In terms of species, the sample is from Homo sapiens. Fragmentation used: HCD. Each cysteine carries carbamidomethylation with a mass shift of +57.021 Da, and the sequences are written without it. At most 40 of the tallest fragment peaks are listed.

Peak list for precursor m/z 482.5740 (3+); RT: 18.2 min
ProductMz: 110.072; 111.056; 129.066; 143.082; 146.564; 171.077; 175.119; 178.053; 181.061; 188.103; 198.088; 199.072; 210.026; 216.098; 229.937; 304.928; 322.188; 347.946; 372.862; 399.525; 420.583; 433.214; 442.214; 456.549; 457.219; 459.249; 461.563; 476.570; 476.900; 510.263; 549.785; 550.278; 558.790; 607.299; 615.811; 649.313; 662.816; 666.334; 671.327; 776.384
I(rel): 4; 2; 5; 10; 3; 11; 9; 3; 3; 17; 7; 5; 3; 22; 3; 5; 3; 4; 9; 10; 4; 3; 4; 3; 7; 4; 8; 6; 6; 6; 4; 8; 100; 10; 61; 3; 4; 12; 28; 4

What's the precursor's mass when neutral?
Neutral mass = 3 × (m/z − 1.00728) = 1444.700 Da.

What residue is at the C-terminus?
It is arginine (R).

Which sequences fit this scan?
1. NTNPSRGPYHFR | 99%

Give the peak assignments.
| m/z | ion |
|---|---|
| 558.790 | y9++ |
| 615.811 | y10++ |
| 216.098 | b2 |
| 188.103 | a2 |
| 666.334 | y11++ |
| 607.299 | y10-NH3++ |
| 175.119 | y1 |
| 372.862 | y9+++ |
| 550.278 | y9-NH3++ |
| 198.088 | b2-H2O |
| 476.900 | p-NH3+++ |
| 510.263 | y8++ |
| 476.570 | p-H2O+++ |
| 199.072 | b2-NH3 |
| 110.072 | H immonium |
| 776.384 | y6 |
| 459.249 | y3 |
| 549.785 | y9-H2O++ |
| 322.188 | y2 |